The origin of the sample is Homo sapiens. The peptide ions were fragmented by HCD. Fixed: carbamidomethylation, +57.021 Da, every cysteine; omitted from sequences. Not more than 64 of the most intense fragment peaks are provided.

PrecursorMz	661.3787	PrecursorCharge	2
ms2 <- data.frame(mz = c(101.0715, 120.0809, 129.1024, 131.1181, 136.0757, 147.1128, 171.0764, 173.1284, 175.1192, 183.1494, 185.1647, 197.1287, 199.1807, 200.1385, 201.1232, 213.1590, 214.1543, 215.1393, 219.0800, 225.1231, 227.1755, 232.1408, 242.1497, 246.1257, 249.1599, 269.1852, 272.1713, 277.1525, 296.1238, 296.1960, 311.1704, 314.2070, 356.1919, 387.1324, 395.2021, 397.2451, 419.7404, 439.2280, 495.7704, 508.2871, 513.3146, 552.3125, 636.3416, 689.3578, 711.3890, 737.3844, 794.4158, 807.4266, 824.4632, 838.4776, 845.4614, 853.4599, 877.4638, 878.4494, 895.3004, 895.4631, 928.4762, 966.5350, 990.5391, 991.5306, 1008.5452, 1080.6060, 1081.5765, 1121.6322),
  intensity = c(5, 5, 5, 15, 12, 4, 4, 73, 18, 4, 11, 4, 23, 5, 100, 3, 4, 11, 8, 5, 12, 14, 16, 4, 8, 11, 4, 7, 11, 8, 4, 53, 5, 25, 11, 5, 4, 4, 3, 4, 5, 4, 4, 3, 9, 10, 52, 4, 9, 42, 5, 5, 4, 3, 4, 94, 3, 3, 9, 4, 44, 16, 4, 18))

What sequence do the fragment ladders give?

The 2+ precursor at m/z 661.3787 corresponds to a neutral mass of 1320.743 Da.

For the y series, read from the C-terminus and start from water plus a proton (19.018):
y1 175.1192: +156.1014 = R
y2 232.1408: +57.0216 = G
y3 395.2021: +163.0613 = Y
y4 508.2871: +113.0850 = L/I
y5 636.3416: +128.0545 = Q
y7 794.4158: +158.0742 = tentatively A + S, or G + T, order unknown
y8 895.4631: +101.0473 = T
y9 1008.5452: +113.0821 = L/I
y10 1121.6322: +113.0870 = L/I
Subtracting the last y ion from MH+: 200.12 = tentatively L/I + S, or T + V, order unknown

b series, N-terminal end first, starting from the mass of a proton (1.007):
b2 201.1232: +200.1159 = tentatively L/I + S, or T + V, order unknown
b3 314.2070: +113.0838 = L/I

Result: [200.1159 Da]LLT[158.0742 Da]QLYGR, incomplete where a mass is shown. I and L are not distinguished.

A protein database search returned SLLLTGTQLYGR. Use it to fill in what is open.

The gap of 200.1159 is SL, calculated 200.116.
The gap of 158.0742 is GT, calculated 158.069.
Calculated mass 1320.740 Da; observed 1320.743 Da.

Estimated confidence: 0.99
What each peak is:
101.0715,Imm-Q
136.0757,Imm-Y
173.1284,a2
175.1192,y1
197.1287,internal LT-H2O
199.1807,internal LL-CO
201.1232,b2
214.1543,internal QL-CO
215.1393,internal LT
227.1755,internal LL
232.1408,y2
242.1497,internal QL
249.1599,internal LY-CO
277.1525,internal LY
296.1960,b3-H2O
314.2070,b3
395.2021,y3
439.2280,y8-H2O 2+
495.7704,y9-H2O 2+
508.2871,y4
552.3125,y10-H2O 2+
636.3416,y5
794.4158,y7
895.4631,y8
990.5391,y9-H2O
1008.5452,y9
1121.6322,y10